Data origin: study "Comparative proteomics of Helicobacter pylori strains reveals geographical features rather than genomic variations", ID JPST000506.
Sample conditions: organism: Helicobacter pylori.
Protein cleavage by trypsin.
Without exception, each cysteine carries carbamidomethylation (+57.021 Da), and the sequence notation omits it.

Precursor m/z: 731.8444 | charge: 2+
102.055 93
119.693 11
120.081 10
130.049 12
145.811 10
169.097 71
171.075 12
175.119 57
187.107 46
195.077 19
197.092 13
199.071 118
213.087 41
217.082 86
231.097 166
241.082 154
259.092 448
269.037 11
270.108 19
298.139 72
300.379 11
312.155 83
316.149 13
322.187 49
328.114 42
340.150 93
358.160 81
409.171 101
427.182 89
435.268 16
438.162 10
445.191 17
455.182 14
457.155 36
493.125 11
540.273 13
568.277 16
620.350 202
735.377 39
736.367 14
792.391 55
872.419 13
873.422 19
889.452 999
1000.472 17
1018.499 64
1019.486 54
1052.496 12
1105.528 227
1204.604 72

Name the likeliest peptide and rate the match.
EEVSEPGDANIFR
Reliability: 0.99
Next best: nothing close

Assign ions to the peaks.
a1 = 102.06, immonium F = 120.08, int VS-H2O = 169.10, y1 = 175.12, int VS = 187.11, int SE-H2O = 199.07, int SE = 217.08, a2 = 231.10, b2-H2O = 241.08, b2 = 259.09, int PGD = 270.11, int EVS-H2O = 298.14, int EVS = 316.15, y2 = 322.19, b3-H2O = 340.15, b3 = 358.16, b4-H2O = 427.18, y3 = 435.27, b4 = 445.19, y5 = 620.35, y6 = 735.38, y7 = 792.39, y8-NH3 = 872.42, y8 = 889.45, y9 = 1018.50, y10 = 1105.53, y11 = 1204.60

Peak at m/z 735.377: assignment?
You are looking at y6 at m/z 735.377, which corresponds to the last 6 residues (DANIFR), charge 1+.

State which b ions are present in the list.
b2, b3 and b4.

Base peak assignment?
The ion y8 gives the peak at m/z 889.452; it corresponds to the last 8 residues (PGDANIFR), charge 1+.

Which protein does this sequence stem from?
Transcriptional regulatory protein ArsR (arsR, O24973, Helicobacter pylori), residues 123 to 135.